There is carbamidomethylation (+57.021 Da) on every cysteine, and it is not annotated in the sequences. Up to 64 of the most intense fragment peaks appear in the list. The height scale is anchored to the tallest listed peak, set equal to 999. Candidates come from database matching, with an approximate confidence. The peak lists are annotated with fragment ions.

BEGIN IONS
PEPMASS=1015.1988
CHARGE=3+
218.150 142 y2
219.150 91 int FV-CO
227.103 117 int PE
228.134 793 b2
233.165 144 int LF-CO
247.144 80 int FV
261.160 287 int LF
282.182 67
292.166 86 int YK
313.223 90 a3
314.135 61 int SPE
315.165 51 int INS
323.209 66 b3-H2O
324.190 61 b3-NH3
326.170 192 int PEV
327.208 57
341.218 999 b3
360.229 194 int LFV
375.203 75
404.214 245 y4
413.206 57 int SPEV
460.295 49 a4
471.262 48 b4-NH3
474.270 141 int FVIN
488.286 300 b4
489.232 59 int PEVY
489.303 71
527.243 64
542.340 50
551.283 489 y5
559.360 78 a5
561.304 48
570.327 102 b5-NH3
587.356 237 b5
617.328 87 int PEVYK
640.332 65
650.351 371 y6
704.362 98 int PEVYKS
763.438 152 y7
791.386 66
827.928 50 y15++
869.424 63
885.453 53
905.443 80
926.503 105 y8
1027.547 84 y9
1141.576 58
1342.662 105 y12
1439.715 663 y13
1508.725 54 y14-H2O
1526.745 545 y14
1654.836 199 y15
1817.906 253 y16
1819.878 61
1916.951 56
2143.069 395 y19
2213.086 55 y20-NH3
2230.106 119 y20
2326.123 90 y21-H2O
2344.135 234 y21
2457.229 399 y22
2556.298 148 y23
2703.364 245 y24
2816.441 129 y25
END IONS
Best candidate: NILFVINSPEVYKSPNSNTYIVFGEAK (confidence 99%)
Chemical formula: C141H215N33O42 | Calculated monoisotopic mass: 3042.5702 Da | Mass error: +1.4 ppm | Matched intensity: 91% | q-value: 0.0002 | Neutral mass: 3042.575 Da | Residues the ladder does not order: N1-I2, P9-V11, N16-N18, G24-E25, A26-K27

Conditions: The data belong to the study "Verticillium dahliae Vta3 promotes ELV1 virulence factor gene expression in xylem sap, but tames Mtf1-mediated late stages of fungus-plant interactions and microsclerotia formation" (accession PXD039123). The biological source of the sample is Verticillium dahliae JR2. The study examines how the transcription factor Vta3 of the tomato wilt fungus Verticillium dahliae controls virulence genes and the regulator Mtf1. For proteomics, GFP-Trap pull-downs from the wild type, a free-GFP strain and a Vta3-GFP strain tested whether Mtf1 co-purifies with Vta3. Recorded for this sample: strain: JR2; material: mycelium; medium: potato dextrose medium; time: 5 days growth; extract: GFP-Trap pull-down eluate. For digestion, trypsin was used. The measurements were made on Q Exactive HF. Fragment m/z values are singly charged equivalents where a charge could be assigned, and as recorded otherwise.